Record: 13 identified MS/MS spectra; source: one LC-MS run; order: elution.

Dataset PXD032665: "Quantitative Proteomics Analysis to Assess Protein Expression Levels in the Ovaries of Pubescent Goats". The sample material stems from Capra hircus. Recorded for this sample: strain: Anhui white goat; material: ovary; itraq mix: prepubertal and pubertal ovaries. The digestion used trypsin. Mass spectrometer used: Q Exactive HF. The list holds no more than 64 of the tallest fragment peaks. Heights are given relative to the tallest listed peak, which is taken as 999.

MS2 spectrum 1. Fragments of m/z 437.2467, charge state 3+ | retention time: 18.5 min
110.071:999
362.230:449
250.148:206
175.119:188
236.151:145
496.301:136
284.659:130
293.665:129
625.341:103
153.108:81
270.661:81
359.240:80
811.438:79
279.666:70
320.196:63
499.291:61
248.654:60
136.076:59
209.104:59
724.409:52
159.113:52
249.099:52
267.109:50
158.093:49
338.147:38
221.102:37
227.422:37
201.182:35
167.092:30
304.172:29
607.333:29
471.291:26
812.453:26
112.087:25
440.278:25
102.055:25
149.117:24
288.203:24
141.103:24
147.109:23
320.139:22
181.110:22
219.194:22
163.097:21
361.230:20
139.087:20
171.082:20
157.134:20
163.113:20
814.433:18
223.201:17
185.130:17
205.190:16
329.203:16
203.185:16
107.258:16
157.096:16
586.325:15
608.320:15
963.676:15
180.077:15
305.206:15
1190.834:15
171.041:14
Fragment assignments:
  110.071 Imm-H
  362.230 b1
  250.148 b2²⁺
  175.119 y1
  496.301 y4
  284.659 b3-H2O²⁺
  293.665 b3²⁺
  625.341 y5
  359.240 y3
  811.438 y7
  499.291 b2
  248.654 y4²⁺
  209.104 internal HA
  724.409 y6
  249.099 internal EH-H2O
  267.109 internal EH
  158.093 y1-NH3
  338.147 internal EHA
  304.172 y5-H2O²⁺
  607.333 y5-H2O
  471.291 a2
  112.087 Imm-R-NH3
  102.055 Imm-E
  288.203 y2
  157.134 internal AL-CO
  814.433 b5
  185.130 internal AL
  586.325 b3
  608.320 y5-NH3
Leading candidate: [iTRAQ8plex]-GHSVEHALR
Posterior probability: 99%
Alternatives: none in contention
Cleavages seen: 8 of 8 | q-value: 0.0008

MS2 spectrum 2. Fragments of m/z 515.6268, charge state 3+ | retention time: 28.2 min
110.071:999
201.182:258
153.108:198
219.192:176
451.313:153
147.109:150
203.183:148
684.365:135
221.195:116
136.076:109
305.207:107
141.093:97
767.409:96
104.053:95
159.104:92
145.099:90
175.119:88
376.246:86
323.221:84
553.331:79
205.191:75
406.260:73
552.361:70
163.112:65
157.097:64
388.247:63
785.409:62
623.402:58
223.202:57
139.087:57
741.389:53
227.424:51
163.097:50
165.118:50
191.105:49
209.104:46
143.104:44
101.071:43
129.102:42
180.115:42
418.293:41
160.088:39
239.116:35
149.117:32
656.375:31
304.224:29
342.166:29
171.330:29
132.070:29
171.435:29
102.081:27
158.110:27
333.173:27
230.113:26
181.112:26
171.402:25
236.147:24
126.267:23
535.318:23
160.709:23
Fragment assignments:
  110.071 Imm-H
  451.313 y1
  684.365 b3
  767.409 b4-H2O
  104.053 Imm-M
  553.331 b2
  406.260 b1
  552.361 y2
  785.409 b4
  623.402 y3
  656.375 a3
  535.318 b2-H2O
Leading candidate: [iTRAQ8plex]-TFMTHATK[iTRAQ8plex]
Posterior probability: 99%
Alternatives: none in contention
Cleavages seen: 7 of 7 | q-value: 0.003

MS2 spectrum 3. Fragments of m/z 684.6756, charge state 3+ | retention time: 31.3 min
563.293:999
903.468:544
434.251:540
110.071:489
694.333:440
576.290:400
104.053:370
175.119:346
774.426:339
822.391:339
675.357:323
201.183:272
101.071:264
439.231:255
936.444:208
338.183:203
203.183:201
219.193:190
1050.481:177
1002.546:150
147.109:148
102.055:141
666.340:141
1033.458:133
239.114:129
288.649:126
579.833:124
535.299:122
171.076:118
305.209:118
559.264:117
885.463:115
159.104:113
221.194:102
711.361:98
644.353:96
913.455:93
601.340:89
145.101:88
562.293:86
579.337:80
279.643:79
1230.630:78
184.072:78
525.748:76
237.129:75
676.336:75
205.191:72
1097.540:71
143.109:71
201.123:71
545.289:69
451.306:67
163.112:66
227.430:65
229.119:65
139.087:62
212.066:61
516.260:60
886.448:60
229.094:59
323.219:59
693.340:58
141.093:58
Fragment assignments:
  563.293 b2
  903.468 y7
  434.251 b1
  110.071 Imm-H
  694.333 b3
  576.290 y4
  104.053 Imm-M
  175.119 y1
  774.426 y6
  822.391 b4
  675.357 y5
  101.071 Imm-Q
  439.231 y3
  936.444 b5
  338.183 y2
  1050.481 b6
  1002.546 y8
  102.055 Imm-E
  666.340 a3
  1033.458 b6-NH3
  239.114 internal HT
  288.649 y4²⁺
  535.299 a2
  559.264 y4-NH3
  885.463 y7-H2O
  279.643 y4-H2O²⁺
  1230.630 y10
  676.336 b3-H2O
  201.123 internal VE-CO
  545.289 b2-H2O
  229.119 internal VE
  886.448 y7-NH3
  229.094 internal NN
Leading candidate: [iTRAQ8plex]-EEMQNNVEVVHTYR
Posterior probability: 99%
Alternatives: none in contention
Cleavages seen: 13 of 13 | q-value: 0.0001

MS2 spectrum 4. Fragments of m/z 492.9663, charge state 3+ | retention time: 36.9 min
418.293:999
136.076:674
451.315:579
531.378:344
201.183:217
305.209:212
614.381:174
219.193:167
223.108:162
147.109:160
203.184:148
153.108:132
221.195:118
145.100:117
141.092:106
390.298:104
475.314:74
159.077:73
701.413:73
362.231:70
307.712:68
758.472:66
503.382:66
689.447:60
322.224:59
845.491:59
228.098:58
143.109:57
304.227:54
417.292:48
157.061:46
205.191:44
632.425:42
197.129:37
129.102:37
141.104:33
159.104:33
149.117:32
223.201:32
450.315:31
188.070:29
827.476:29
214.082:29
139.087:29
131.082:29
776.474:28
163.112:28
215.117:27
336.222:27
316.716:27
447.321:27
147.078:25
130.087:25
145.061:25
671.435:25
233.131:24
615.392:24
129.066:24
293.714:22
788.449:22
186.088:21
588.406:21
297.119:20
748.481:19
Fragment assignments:
  418.293 b1
  136.076 Imm-Y
  451.315 y1
  531.378 b2
  305.209 cleaved tag
  614.381 y2
  390.298 a1
  159.077 internal TG
  701.413 y3
  758.472 b5-H2O
  503.382 a2
  689.447 b4
  845.491 b6-H2O
  632.425 b3
  131.082 internal TG-CO
  776.474 b5
  145.061 internal GS
  671.435 b4-H2O
  788.449 y4
  748.481 a5
Leading candidate: [iTRAQ8plex]-LLTGSSYK[iTRAQ8plex]
Posterior probability: 99%
Alternatives: none in contention
Cleavages seen: 7 of 7 | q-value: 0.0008

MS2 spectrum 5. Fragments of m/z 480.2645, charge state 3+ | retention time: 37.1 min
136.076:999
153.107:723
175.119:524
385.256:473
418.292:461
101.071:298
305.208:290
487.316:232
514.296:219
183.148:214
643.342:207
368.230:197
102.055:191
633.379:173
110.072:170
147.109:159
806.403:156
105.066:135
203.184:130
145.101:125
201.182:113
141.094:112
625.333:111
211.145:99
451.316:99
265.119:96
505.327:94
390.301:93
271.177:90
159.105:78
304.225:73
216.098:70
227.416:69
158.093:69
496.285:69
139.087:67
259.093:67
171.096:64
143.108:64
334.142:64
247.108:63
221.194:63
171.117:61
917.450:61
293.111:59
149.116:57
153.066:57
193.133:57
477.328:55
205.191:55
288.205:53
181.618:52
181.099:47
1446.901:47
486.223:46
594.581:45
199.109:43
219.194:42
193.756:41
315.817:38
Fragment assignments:
  136.076 Imm-Y
  175.119 y1
  385.256 y3
  418.292 b1
  101.071 Imm-Q
  487.316 b2-H2O
  514.296 y4
  183.148 internal PI-CO
  643.342 y5
  368.230 y3-NH3
  102.055 Imm-E
  633.379 b3
  806.403 y6
  625.333 y5-H2O
  211.145 internal PI
  265.119 internal YE-CO
  505.327 b2
  390.301 a1
  271.177 y2-NH3
  216.098 internal SQ
  158.093 y1-NH3
  496.285 y4-H2O
  259.093 internal EE
  917.450 y7-NH3
  293.111 internal YE
  193.133 y3²⁺
  477.328 a2
  288.205 y2
Leading candidate: [iTRAQ8plex]-LSQYEEPIR
Posterior probability: 99%
Alternatives: none in contention
Cleavages seen: 8 of 8 | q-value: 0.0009

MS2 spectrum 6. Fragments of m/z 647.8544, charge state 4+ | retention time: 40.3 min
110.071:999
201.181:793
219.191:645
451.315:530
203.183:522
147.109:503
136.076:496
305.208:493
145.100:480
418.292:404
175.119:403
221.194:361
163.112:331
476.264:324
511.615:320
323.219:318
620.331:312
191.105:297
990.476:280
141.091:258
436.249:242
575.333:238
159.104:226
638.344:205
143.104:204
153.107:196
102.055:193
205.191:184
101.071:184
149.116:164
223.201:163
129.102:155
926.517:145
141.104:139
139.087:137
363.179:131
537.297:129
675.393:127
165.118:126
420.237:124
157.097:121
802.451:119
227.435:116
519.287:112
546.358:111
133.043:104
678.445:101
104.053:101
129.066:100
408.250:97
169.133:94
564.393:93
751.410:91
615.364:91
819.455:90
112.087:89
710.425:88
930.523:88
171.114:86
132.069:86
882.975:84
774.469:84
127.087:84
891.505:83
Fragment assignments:
  175.119 y1
  476.264 y4
  620.331 b3-H2O
  436.249 b1
  575.333 y5
  638.344 b3
  102.055 Imm-E
  101.071 Imm-Q
  926.517 y14²⁺
  363.179 y3
  537.297 b2
  802.451 y7
  519.287 b2-H2O
  104.053 Imm-M
  112.087 Imm-R-NH3
  710.425 y10²⁺
  930.523 y8
  882.975 y13²⁺
Leading candidate: [iTRAQ8plex]-MTTVSSEEGK[iTRAQ8plex]QNLVIMGR
Posterior probability: 99%
Alternatives: none in contention
Cleavages seen: 12 of 17 | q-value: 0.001

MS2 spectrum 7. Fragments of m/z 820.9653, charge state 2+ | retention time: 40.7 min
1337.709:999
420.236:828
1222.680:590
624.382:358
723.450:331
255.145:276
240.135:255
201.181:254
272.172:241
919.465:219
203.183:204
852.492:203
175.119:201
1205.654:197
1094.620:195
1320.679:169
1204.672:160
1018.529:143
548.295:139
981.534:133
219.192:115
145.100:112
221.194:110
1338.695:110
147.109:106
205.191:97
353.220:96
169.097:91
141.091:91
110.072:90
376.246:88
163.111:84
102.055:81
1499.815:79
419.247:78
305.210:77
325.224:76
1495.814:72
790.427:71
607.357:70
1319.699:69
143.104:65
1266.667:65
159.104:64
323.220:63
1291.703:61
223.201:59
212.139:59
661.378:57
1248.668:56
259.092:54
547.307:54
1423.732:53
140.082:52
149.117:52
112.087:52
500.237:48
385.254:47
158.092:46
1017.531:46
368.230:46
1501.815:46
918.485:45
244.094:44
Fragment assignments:
  1222.680 y11
  624.382 y6
  723.450 y7
  255.145 y2-NH3
  240.135 internal PAA
  272.172 y2
  852.492 y8
  175.119 y1
  1205.654 y11-NH3
  1094.620 y10
  1204.672 y11-H2O
  981.534 y9
  353.220 internal PAAL
  102.055 Imm-E
  305.210 cleaved tag
  607.357 y6-NH3
  112.087 Imm-R-NH3
  500.237 internal QLEE
  385.254 y3
  158.092 y1-NH3
  368.230 y3-NH3
  918.485 b5
Leading candidate: [iTRAQ8plex]-NQLEEVPAALPR
Posterior probability: 99%
Alternatives: none in contention
Cleavages seen: 9 of 11 | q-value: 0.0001

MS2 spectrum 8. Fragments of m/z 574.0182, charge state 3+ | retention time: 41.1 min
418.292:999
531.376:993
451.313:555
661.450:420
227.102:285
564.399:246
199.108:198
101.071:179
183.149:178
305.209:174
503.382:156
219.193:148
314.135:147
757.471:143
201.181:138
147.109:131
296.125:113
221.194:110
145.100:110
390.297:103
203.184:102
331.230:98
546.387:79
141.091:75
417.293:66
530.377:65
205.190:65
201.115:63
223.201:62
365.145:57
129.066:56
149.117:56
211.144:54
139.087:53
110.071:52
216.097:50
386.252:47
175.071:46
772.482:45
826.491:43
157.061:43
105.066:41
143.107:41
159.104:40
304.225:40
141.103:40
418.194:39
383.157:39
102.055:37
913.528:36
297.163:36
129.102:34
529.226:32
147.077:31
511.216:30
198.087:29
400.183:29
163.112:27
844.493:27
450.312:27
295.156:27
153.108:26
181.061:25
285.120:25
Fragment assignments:
  418.292 b1
  531.376 b2
  451.313 y1
  661.450 y3
  227.102 internal PE
  564.399 y2
  199.108 internal PE-CO
  101.071 Imm-Q
  183.149 internal LP-CO
  305.209 cleaved tag
  503.382 a2
  314.135 internal PES
  757.471 b4
  390.297 a1
  331.230 y3²⁺
  546.387 y2-H2O
  211.144 internal LP
  216.097 internal SQ
  175.071 internal SS
  772.482 y4-NH3
  826.491 b5-H2O
  157.061 internal SS-H2O
  102.055 Imm-E
  913.528 b6-H2O
  147.077 internal SS-CO
  198.087 internal SQ-H2O
  400.183 internal SSQP
  844.493 b5
Leading candidate: [iTRAQ8plex]-LLPESSQPLK[iTRAQ8plex]
Posterior probability: 99%
Alternatives: none in contention
Cleavages seen: 7 of 9 | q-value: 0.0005

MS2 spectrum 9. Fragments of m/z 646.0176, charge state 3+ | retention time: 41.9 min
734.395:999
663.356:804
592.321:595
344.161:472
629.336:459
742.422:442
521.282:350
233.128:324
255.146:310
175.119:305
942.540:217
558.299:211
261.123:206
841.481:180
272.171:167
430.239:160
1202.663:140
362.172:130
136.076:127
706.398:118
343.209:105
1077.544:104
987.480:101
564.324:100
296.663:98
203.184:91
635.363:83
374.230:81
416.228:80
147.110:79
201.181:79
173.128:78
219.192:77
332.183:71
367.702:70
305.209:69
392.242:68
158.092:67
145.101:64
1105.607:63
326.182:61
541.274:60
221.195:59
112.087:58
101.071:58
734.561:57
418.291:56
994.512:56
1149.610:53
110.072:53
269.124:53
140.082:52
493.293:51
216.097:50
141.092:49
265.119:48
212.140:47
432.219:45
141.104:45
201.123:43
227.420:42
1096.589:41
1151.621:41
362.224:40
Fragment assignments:
  734.395 b5
  663.356 b4
  592.321 b3
  344.161 internal PYT-H2O
  629.336 y6
  742.422 y7
  521.282 b2
  233.128 internal PY-CO
  255.146 y2-NH3
  175.119 y1
  942.540 y9
  558.299 y5
  261.123 internal PY
  841.481 y8
  272.171 y2
  430.239 y4
  1202.663 y11
  362.172 internal PYT
  136.076 Imm-Y
  706.398 a5
  343.209 y3
  1077.544 b8-H2O
  564.324 a3
  635.363 a4
  173.128 internal TV-CO
  305.209 cleaved tag
  392.242 b1
  158.092 y1-NH3
  1105.607 y10
  326.182 y3-NH3
  541.274 y5-NH3
  112.087 Imm-R-NH3
  101.071 Imm-Q
  994.512 b7
  493.293 a2
  216.097 internal QS
  265.119 internal YT
  201.123 internal TV
Leading candidate: [iTRAQ8plex]-SEAAAPYTVLAQSAPR
Posterior probability: 99%
Alternatives: none in contention
Cleavages seen: 15 of 15 | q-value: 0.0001

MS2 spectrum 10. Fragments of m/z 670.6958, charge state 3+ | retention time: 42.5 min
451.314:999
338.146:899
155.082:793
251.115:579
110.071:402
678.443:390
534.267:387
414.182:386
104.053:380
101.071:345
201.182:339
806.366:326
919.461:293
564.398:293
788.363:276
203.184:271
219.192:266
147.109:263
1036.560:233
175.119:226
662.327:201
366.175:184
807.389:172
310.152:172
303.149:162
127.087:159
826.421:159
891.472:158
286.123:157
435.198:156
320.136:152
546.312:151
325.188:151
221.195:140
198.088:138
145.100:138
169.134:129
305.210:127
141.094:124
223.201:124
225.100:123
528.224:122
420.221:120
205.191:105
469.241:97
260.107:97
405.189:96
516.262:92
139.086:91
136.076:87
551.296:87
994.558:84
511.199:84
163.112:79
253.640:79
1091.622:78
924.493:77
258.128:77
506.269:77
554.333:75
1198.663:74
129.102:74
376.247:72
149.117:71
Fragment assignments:
  451.314 y1
  338.146 b3
  155.082 internal PG
  251.115 b2
  110.071 Imm-H
  678.443 y3
  534.267 b5
  414.182 internal PGMQ
  104.053 Imm-M
  101.071 Imm-Q
  806.366 b8
  919.461 b9
  564.398 y2
  788.363 b8-H2O
  662.327 b6
  366.175 b7-H2O²⁺
  310.152 a3
  127.087 internal PG-CO
  891.472 a9
  286.123 internal PGM
  435.198 b4
  320.136 b3-H2O
  546.312 y7²⁺
  325.188 internal PVQ
  305.210 cleaved tag
  225.100 internal HS
  528.224 internal PGMQN
  469.241 internal PVQSG
  260.107 internal MQ
  516.262 b5-H2O
  994.558 y6
  1091.622 y7
  506.269 a5
Leading candidate: [Acetyl]-AHSPVQSGLPGMQNLK[iTRAQ8plex]
Posterior probability: 99%
Alternatives: none in contention
Cleavages seen: 11 of 15 | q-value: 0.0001

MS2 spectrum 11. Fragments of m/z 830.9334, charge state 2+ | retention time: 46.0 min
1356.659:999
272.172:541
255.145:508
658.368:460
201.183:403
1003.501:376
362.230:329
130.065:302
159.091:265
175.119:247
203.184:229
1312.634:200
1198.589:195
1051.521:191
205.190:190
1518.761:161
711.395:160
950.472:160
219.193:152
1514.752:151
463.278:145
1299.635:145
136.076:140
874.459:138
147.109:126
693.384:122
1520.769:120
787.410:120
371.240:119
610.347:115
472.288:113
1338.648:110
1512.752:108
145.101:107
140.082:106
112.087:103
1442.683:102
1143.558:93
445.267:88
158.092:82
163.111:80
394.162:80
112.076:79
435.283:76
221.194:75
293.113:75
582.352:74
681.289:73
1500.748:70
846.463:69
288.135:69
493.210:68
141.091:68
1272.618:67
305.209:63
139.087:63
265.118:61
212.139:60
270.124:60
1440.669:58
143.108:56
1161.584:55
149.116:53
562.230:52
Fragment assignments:
  272.172 y2
  255.145 y2-NH3
  658.368 y5
  1003.501 b6
  362.230 b1
  159.091 Imm-W
  175.119 y1
  1198.589 y9
  1051.521 y8
  711.395 b4
  950.472 y7
  463.278 b2
  1299.635 y10
  136.076 Imm-Y
  874.459 b5
  693.384 b4-H2O
  787.410 y6
  371.240 y3
  610.347 b3
  472.288 y4
  112.087 Imm-R-NH3
  445.267 b2-H2O
  158.092 y1-NH3
  394.162 internal TYE
  435.283 a2
  293.113 internal YE
  582.352 a3
  846.463 a5
  288.135 internal WT
  1272.618 b8-H2O
  265.118 internal TY
  270.124 internal WT-H2O
Leading candidate: [iTRAQ8plex]-GTFTYEWTVPR
Posterior probability: 99%
Alternatives: none in contention
Cleavages seen: 10 of 10 | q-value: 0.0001

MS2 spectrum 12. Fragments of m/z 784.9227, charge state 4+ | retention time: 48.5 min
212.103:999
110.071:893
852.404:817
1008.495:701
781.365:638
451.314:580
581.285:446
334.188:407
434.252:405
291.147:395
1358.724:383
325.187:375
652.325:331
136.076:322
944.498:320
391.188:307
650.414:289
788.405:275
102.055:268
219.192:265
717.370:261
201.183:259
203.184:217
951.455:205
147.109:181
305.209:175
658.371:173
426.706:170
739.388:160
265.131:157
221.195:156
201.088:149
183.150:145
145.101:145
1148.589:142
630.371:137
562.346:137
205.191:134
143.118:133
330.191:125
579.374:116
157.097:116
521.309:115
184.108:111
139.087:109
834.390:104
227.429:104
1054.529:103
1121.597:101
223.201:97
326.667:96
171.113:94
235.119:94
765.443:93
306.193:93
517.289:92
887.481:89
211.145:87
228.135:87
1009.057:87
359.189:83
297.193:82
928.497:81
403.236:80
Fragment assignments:
  212.103 internal PN
  110.071 Imm-H
  852.404 b5
  1008.495 b7
  781.365 b4
  451.314 y1
  581.285 b2
  334.188 internal PVH
  434.252 b1
  1358.724 y9
  325.187 internal LPN
  652.325 b3
  136.076 Imm-Y
  944.498 b7-CH4SO
  650.414 y3
  788.405 b5-CH4SO
  102.055 Imm-E
  717.370 b4-CH4SO
  305.209 cleaved tag
  739.388 y10-H2O²⁺
  201.088 internal AE
  183.150 internal LP-CO
  1148.589 y7
  562.346 y2-NH3
  143.118 internal AV-CO
  579.374 y2
  157.097 internal VG
  521.309 internal PNIPV
  184.108 internal PN-CO
  834.390 b5-H2O
  1121.597 b8
  171.113 internal AV
  235.119 internal HP
  765.443 y4
  517.289 b2-CH4SO
  211.145 internal LP
  228.135 internal NI
  928.497 y5
Leading candidate: [iTRAQ8plex]-EM[Oxidation]AEAVGLPNIPVHPIGYYDAQK[iTRAQ8plex]
Posterior probability: 99%
Alternatives: none in contention
Cleavages seen: 14 of 22 | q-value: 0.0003

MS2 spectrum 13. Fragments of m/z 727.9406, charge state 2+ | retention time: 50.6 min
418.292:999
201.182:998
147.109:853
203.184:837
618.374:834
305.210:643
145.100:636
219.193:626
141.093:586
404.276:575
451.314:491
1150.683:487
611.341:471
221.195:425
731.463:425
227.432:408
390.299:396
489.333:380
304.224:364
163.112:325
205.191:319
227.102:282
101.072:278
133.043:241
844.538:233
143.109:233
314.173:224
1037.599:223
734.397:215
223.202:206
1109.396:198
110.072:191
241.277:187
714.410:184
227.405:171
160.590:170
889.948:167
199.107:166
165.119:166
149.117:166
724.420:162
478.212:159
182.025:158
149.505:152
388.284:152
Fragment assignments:
  418.292 b1
  618.374 b3
  305.210 cleaved tag
  451.314 y1
  611.341 y2
  731.463 b4
  390.299 a1
  489.333 b2
  133.043 Imm-C(cam)
  844.538 b5
  1037.599 y6
  724.420 y3
Leading candidate: [iTRAQ8plex]-IAELLC[Carbamidomethyl]K[iTRAQ8plex]
Posterior probability: 99%
Alternatives: none in contention
Cleavages seen: 6 of 6 | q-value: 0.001